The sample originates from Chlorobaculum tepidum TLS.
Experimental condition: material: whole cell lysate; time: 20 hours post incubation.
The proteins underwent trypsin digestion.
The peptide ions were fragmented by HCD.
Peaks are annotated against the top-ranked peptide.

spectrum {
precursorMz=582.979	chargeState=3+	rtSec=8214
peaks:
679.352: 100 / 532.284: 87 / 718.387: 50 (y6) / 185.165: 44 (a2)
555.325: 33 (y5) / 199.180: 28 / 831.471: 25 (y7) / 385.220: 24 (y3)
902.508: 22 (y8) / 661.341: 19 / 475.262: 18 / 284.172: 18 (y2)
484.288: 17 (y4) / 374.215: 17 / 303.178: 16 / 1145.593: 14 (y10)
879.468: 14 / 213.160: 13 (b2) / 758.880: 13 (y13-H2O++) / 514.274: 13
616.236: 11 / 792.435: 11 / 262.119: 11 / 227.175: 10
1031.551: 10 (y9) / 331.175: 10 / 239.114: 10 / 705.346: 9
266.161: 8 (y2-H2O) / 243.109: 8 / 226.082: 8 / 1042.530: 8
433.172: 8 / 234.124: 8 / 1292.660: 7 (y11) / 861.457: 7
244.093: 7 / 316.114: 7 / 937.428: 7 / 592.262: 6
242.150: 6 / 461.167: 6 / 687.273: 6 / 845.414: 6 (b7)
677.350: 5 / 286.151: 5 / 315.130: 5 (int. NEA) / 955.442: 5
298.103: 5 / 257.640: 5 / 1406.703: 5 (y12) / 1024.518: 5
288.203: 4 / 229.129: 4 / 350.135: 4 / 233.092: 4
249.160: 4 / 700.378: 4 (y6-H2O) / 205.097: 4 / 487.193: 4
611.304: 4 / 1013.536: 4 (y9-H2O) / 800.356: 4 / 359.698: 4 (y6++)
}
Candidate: VLQNFNEALYAVTHK 0.99
Molecular formula: C80H123N21O23
Intensity explained: 38%
From protein: Phosphate-specific transport system accessory protein PhoU (phoU, Q8KDZ4)
Organism: Chlorobaculum tepidum
Precursor neutral mass: 1745.915 Da
Order not shown by the fragments: V1-L2, H14-K15